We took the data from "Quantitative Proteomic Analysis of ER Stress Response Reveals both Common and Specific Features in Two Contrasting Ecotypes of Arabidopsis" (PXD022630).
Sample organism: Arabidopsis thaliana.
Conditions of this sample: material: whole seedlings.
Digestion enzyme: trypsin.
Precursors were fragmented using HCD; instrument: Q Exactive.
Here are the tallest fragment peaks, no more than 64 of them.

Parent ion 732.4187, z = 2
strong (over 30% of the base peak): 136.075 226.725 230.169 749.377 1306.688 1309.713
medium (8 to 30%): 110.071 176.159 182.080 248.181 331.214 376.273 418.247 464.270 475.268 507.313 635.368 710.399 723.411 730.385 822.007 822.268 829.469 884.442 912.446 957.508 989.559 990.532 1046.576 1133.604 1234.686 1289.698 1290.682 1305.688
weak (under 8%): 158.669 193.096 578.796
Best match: (+229.16)-TSGPGTVQMK(+229.16) (prob. 0.99)
Mods: a TMT 6/10/11-plex tag on the N-terminus and a TMT 6/10/11-plex tag on K10
Mass error: +0.6 ppm
Intensity explained: 46%
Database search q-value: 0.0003
Organism: Arabidopsis thaliana
Precursor neutral mass: 1462.823 Da
Ions assigned:
376.27 → y1
507.31 → y2
635.37 → y3
989.56 → y7
1046.58 → y8
1133.60 → y9
331.21 → b1
418.25 → b2
475.27 → b3
730.39 → b6
829.47 → b7
957.51 → b8
723.41 → parent-H2O++
230.17 → intact tag